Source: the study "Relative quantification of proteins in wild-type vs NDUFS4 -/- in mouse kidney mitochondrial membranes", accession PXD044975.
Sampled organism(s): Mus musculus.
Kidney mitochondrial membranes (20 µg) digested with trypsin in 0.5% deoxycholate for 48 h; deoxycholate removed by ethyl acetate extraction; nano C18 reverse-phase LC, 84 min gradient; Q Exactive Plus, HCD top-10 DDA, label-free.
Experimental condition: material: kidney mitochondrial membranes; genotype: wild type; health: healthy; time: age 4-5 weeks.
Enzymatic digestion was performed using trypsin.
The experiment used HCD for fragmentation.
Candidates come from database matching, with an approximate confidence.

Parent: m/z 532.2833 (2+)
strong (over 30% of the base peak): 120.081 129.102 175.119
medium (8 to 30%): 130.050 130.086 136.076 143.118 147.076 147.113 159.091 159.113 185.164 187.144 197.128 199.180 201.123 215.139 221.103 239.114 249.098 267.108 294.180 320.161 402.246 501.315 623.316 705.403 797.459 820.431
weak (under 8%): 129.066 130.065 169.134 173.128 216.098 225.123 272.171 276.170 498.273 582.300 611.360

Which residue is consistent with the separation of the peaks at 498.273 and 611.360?
Delta = 113.087; match: leucine or isoleucine (L/I) (residue mass 113.084).

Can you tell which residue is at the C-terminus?
Lysine [K].

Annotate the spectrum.
| m/z | ion |
|---|---|
| 147.113 | y1 |
| 294.180 | y2 |
| 498.273 | y4 |
| 611.360 | y5 |
| 797.459 | y7 |
| 267.108 | b2 |
| 623.316 | b6 |
| 129.102 | y1-H2O |
| 130.086 | y1-NH3 |
| 276.170 | y2-H2O |
| 249.098 | b2-H2O |
| 239.114 | a2 |
| 120.081 | F immonium |

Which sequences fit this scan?
HESVLGFFK
Posterior probability: 99%

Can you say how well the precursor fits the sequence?
Error in ppm: +2.1 (calculated m/z 532.2822).

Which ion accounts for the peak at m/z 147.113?
m/z 147.113 corresponds to y1, i.e. the last residue (K), charge 1+.